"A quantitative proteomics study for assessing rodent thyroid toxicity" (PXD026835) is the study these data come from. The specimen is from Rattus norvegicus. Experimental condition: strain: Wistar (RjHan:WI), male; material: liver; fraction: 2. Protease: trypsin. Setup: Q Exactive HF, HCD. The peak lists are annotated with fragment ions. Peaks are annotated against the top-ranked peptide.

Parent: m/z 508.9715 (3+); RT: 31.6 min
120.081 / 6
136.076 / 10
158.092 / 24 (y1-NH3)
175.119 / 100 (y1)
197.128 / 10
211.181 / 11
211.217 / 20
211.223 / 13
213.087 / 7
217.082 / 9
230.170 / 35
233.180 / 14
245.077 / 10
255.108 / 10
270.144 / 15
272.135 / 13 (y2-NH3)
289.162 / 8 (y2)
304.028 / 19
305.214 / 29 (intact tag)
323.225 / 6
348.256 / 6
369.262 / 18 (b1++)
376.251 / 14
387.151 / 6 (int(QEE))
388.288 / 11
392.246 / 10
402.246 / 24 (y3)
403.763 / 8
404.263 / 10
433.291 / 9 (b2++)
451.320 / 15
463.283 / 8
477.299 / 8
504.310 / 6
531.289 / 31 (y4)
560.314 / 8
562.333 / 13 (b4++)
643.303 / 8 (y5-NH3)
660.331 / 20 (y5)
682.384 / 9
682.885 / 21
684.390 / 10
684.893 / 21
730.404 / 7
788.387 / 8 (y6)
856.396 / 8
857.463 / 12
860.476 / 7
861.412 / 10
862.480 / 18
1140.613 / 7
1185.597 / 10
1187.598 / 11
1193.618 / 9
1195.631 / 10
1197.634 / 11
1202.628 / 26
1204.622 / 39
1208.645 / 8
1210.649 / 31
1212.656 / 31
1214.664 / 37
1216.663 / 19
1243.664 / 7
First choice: (tmtpro)-K(tmtpro)QEELNR [confident]
Molecular formula: C53[13C]14H115N15[15N]4O20
Calculated mass: 1523.8917 Da
Error: +0.6 ppm
Bonds covered: 6 of 6
Precursor neutral mass: 1523.893 Da
Stretches of unproven order: none